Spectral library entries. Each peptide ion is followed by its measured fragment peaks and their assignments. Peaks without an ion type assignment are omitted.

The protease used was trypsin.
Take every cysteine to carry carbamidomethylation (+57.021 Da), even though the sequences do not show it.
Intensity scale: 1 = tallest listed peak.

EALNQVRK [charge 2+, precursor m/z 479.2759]
86.09: 0.087 "imm. L/I", 201.08: 0.087 "b2", 513.31: 0.066 "y4-NH3", 530.34: 0.145 "y4", 627.36: 0.145 "y5-NH3",
644.39: 0.261 "y5", 655.34: 0.058 "b6", 757.47: 0.087 "y6", 811.44: 0.087 "b7", 828.50: 0.116 "y7",
957.55: 1.000 "precursor"
Certainty: 0.99

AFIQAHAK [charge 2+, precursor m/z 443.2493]
120.08: 0.158 "imm. F", 129.10: 0.098 "y1-H2O", 191.12: 0.529 "a2", 218.15: 0.090 "y2", 219.11: 0.278 "b2",
332.19: 0.102 "b3", 355.21: 0.214 "y3", 426.25: 0.107 "y4", 513.28: 0.160 "b5-H2O", 537.28: 0.328 "y5-NH3",
554.30: 0.495 "y5", 667.40: 1.000 "y6", 739.38: 0.083 "b7", 814.45: 0.135 "y7"
Certainty: 0.99

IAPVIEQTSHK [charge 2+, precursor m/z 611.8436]
86.10: 0.173 "imm. L/I", 110.07: 0.037 "imm. H", 129.10: 0.032 "y1-H2O", 147.11: 0.054 "y1", 157.13: 0.171 "a2",
169.10: 0.023 "int(AP)", 169.13: 0.502 "int(PV-CO)", 185.13: 0.137 "b2", 197.13: 0.422 "int(PV)", 268.16: 0.023 "int(APV)",
282.18: 0.038 "b3", 284.17: 0.047 "y2", 310.21: 0.087 "int(PVI)", 371.20: 0.043 "y3", 381.25: 0.033 "b4",
421.72: 0.063 "y7++", 439.25: 0.031 "int(PVIE)", 471.26: 0.031 "y8++", 472.25: 0.050 "y4", 510.78: 0.096 "y9-H2O++",
519.78: 1.000 "y9++", 555.30: 0.107 "y10++", 582.30: 0.023 "y5-H2O", 583.28: 0.023 "y5-NH3", 600.31: 0.066 "y5",
711.34: 0.040 "y6-H2O", 729.35: 0.236 "y6", 824.43: 0.049 "y7-H2O", 842.44: 0.508 "y7", 941.50: 0.127 "y8",
1038.56: 0.189 "y9"
Certainty: 0.99